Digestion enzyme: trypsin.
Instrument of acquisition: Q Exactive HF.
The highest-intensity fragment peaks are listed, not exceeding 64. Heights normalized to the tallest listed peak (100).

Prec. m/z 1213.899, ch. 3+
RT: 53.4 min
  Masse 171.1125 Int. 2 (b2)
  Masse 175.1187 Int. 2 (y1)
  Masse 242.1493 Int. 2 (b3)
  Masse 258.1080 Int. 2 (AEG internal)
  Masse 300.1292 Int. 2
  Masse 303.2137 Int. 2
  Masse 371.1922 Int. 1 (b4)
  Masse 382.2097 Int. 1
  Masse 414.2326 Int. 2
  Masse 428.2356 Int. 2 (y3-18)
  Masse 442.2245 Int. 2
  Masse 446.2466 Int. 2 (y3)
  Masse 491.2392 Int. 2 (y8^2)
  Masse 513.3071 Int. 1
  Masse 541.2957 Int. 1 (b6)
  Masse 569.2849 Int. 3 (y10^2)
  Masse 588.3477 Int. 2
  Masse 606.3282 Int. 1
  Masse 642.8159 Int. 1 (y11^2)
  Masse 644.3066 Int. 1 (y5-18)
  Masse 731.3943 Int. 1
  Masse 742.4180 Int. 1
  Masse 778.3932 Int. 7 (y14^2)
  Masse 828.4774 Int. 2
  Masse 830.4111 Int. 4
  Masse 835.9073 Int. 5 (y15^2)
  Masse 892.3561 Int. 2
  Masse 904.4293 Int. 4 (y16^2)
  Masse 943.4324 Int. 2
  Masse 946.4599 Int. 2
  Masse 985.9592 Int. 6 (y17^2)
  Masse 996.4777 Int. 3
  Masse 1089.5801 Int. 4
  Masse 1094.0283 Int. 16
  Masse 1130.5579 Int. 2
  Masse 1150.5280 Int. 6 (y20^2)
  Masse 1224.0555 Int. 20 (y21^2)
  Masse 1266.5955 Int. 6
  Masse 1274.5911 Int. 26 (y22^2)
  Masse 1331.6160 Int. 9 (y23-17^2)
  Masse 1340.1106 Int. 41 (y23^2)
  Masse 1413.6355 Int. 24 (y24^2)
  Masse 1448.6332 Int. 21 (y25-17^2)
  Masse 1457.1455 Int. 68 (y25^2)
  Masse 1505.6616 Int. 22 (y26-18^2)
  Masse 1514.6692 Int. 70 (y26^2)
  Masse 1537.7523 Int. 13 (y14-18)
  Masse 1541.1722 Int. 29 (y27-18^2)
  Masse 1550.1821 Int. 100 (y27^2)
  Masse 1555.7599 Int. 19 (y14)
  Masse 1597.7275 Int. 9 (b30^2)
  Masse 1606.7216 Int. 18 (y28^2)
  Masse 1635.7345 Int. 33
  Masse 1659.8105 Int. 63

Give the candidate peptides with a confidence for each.
VAAEGLADSFMTFNTNYHDTGLFGVYGVTDRDR
How sure: confident

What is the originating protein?
mitochondrial processing peptidase (PPAR00522_LOCUS13793, A0A7S0V6E6, Polytomella parva), residues 346 to 378.

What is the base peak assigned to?
The m/z 1550.1821 peak is y27^2, meaning the last 27 residues (ADSFMTFNTNYHDTGLFGVYGVTDRDR), charge 2+.

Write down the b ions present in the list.
b2, b3, b4, b6 and b30.

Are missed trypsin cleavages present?
The missed-cleavage count is 1, with no cut after R31.